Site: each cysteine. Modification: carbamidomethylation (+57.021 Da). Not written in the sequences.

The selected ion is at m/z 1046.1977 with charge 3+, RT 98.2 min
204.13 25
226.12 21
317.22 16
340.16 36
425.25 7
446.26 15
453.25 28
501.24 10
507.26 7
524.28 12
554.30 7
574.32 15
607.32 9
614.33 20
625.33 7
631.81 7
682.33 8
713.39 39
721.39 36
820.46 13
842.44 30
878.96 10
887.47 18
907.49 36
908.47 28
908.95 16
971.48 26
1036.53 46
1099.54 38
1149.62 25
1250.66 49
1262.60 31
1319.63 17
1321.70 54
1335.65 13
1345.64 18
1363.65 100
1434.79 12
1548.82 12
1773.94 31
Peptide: RTNEIVEEQYTPQNLATLESVFQELGK
Conf.: firm
Other contenders: n/a
Modifications: none | Elemental formula: C137H218N36O48 | Share of listed intensity explained: 90% | Neutral mass: 3135.571 Da
Peak annotations: y2 at 204.13 | int(PQ) at 226.12 | y3 at 317.22 | int(PQN) at 340.16 | y4 at 446.26 | int(PQNL) at 453.25 | b4 at 501.24 | int(PQNLA) at 524.28 | y5 at 574.32 | b5 at 614.33 | int(PQNLAT) at 625.33 | b10(2+) at 631.81 | b11(2+) at 682.33 | b6 at 713.39 | y6 at 721.39 | y7 at 820.46 | b7 at 842.44 | y16-NH3(2+) at 878.96 | y16(2+) at 887.47 | y8 at 907.49 | b8 at 971.48 | y9 at 1036.53 | b9 at 1099.54 | y10 at 1149.62 | y11 at 1250.66 | b10 at 1262.60 | y12 at 1321.70 | a11 at 1335.65 | b11-H2O at 1345.64 | b11 at 1363.65 | y13 at 1434.79 | y14 at 1548.82 | y16 at 1773.94

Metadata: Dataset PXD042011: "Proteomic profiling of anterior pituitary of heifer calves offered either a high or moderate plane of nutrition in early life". The sample was obtained from Bos taurus. Sample conditions: material: anterior pituitary; time: 21 weeks of age. Proteins were cut into peptides with trypsin. The measurements used Q Exactive HF as the mass spectrometer and HCD for fragmentation.